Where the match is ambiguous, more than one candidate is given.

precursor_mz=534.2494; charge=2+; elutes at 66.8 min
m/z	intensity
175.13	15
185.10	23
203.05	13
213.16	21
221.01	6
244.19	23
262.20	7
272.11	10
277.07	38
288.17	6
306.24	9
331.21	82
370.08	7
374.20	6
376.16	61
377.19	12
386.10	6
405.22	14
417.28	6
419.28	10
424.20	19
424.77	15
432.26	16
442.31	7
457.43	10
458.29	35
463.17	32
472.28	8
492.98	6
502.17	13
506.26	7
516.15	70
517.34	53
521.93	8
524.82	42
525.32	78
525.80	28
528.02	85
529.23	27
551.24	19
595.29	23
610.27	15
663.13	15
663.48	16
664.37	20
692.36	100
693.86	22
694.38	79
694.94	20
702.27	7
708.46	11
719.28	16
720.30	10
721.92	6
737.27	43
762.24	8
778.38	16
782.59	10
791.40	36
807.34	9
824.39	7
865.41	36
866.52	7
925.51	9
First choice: M[+15.9949]EVYAPWR
Chance of being right: 0.98
PTMs: oxidation on M1 | Molecular formula: C49H70N12O13S | Precursor error: -5.9 ppm | Share of listed intensity explained: 26% | Backbone bonds with an ion: 4 of 7 | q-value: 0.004 | Source protein: argininosuccinate synthase (AB1Y20_014531, A0AB34IC99) | Residues: 144-151 | Taxon: Prymnesium parvum | Neutral mass: 1066.484 Da
Peak identities:
175.13	15	y1
185.10	23	none
203.05	13	none
213.16	21	none
221.01	6	none
244.19	23	none
262.20	7	none
272.11	10	none
277.07	38	b2
288.17	6	none
306.24	9	none
331.21	82	none
370.08	7	none
374.20	6	none
376.16	61	b3
377.19	12	b3 isotope
386.10	6	none
405.22	14	none
417.28	6	none
419.28	10	none
424.20	19	none
424.77	15	none
432.26	16	none
442.31	7	none
457.43	10	none
458.29	35	y3
463.17	32	none
472.28	8	none
492.98	6	none
502.17	13	none
506.26	7	none
516.15	70	none
517.34	53	none
521.93	8	none
524.82	42	none
525.32	78	prec-H2O^2+
525.80	28	none
528.02	85	none
529.23	27	none
551.24	19	none
595.29	23	none
610.27	15	b5
663.13	15	none
663.48	16	none
664.37	20	none
692.36	100	y5
693.86	22	none
694.38	79	none
694.94	20	none
702.27	7	none
708.46	11	none
719.28	16	none
720.30	10	none
721.92	6	none
737.27	43	none
762.24	8	none
778.38	16	none
782.59	10	none
791.40	36	y6
807.34	9	none
824.39	7	none
865.41	36	none
866.52	7	none
925.51	9	none

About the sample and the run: Species of origin: Prymnesium parvum. Sample details: strain: 12B1; material: lyophilized cell pellet; extract: tryptic peptides (urea/SDS lysate). The proteins were cleaved with trypsin. Spectra from Orbitrap Fusion, fragmentation method CID. Fragment m/z values are accurate only to about 0.5.